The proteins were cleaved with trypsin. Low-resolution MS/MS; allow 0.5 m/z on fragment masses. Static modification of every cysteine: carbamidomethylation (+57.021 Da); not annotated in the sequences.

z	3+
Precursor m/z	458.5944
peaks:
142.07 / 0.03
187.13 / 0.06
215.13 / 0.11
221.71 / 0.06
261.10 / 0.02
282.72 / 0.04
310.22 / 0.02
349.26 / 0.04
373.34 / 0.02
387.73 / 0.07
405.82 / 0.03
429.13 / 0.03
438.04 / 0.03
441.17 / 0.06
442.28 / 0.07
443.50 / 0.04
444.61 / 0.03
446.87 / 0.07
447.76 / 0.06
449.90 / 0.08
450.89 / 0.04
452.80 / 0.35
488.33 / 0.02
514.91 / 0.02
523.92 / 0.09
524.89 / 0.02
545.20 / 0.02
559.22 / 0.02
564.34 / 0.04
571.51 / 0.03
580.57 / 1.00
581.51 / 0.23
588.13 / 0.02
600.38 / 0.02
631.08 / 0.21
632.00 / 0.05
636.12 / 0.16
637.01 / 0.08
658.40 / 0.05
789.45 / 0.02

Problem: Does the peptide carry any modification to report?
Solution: No modifications to list.

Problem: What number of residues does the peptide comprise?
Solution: Length: 12 residues.

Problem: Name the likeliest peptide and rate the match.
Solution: LTLEKPYSPGLR [high]

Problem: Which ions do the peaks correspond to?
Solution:
442.28 → y(4)
789.45 → y(7)
523.92 → y(9)++
580.57 → y(10)++
631.08 → y(11)++
215.13 → b(2)
600.38 → b(11)++
310.22 → b(3)-H2O
187.13 → a(2)
452.80 → prec-H2O+++

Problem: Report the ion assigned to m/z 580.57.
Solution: The peak at m/z 580.57 belongs to y(10)++, i.e. the last 10 residues (LEKPYSPGLR), charge 2+.

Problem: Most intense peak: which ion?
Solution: Ion y(10)++ is the peak at m/z 580.57: the last 10 residues (LEKPYSPGLR), charge 2+.

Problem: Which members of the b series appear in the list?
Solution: b2 and b11.

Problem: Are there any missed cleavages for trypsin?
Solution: No, none.